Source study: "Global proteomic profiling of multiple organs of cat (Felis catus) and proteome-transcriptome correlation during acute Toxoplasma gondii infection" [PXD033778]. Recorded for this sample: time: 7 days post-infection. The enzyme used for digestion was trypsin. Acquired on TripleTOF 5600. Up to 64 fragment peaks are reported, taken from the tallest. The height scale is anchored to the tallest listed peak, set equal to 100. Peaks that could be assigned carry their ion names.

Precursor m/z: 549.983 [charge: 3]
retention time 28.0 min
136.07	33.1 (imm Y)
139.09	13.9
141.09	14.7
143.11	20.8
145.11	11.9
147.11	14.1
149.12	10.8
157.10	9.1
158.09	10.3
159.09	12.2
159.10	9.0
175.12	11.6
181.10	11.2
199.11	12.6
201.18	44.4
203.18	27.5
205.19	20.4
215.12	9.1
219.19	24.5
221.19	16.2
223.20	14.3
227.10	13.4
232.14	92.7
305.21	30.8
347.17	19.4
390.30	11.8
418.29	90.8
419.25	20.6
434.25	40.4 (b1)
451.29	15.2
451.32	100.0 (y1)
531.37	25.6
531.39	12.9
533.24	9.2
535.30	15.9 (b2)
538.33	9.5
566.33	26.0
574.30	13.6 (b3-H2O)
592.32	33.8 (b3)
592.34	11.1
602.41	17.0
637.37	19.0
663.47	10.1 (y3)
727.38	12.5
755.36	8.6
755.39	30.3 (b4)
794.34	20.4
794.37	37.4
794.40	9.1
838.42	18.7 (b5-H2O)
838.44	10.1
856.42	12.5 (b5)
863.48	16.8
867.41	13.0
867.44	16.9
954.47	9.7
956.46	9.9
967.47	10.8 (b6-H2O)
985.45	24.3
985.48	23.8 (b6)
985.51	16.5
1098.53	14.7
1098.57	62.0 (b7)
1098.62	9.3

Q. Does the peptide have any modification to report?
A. Yes, list an iTRAQ 8-plex tag on the N-terminus and an iTRAQ 8-plex tag on K9.

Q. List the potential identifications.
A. [iTRAQ8plex]-ETGYTELVK[iTRAQ8plex]
ID confidence: very high

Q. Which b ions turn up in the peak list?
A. b1, b2, b3, b4, b5, b6 and b7.